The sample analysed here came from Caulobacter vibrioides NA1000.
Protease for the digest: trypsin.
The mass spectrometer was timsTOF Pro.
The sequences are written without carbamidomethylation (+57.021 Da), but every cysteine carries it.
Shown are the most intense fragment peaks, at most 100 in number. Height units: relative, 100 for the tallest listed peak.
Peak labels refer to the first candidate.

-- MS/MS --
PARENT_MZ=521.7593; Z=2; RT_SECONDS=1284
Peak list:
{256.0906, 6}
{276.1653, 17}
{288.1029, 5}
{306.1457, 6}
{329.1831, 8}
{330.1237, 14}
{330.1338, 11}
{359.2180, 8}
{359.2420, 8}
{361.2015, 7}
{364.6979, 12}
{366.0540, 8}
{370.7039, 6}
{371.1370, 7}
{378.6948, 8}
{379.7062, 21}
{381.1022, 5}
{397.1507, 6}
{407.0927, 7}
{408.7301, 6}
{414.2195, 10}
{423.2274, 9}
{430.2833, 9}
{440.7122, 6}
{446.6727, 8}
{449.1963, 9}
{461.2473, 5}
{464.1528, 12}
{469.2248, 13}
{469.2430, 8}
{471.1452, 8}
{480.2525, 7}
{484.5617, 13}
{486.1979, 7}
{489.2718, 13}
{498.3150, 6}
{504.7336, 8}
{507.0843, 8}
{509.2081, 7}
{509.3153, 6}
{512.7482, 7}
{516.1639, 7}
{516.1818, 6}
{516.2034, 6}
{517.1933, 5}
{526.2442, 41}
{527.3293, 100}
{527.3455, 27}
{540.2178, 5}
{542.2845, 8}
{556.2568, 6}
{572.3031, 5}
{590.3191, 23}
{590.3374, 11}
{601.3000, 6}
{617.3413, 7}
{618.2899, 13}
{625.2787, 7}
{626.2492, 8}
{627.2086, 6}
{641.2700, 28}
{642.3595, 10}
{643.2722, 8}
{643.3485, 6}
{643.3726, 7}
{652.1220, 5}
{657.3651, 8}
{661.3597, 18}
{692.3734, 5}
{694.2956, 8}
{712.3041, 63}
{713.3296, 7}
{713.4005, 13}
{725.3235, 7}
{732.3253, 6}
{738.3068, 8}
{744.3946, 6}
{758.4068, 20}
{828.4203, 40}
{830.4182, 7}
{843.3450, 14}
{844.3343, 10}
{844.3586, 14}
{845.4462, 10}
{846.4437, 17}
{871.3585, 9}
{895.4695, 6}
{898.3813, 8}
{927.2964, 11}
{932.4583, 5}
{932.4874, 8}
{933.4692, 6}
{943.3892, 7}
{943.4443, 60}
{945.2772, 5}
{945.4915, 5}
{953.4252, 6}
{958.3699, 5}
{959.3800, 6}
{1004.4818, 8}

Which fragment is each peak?
330.1338	b3
359.2420	y3
430.2833	y4
512.7482	precursor-18(2+)
516.2034	b5
527.3293	y5
642.3595	y6
713.4005	y7
828.4203	y8
943.4443	y9

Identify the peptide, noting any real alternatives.
VDDADPAALR, probability 0.99